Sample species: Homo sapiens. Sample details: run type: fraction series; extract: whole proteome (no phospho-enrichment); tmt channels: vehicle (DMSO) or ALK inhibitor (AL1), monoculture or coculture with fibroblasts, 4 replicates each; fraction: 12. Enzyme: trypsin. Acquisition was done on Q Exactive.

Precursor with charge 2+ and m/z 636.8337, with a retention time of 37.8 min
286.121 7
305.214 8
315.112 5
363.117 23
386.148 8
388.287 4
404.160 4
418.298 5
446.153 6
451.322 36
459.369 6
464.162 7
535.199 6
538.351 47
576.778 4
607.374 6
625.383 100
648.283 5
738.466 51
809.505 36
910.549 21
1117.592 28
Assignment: C(cam)AMTALSSK(tmtpro)
Match confidence: 99%
Explained intensity: 83%
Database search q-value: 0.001
Neutral mass: 1271.653 Da
Order not fixed by the main ion series: C1-M3
Peak annotations:
  625.383 y3
  738.466 y4
  538.351 y2
  809.505 y5
  451.322 y1
  363.117 b3
  910.549 y6
  305.214 tag ion
  464.162 b4
  535.199 b5
  607.374 y3-H2O
  446.153 b4-H2O
  648.283 b6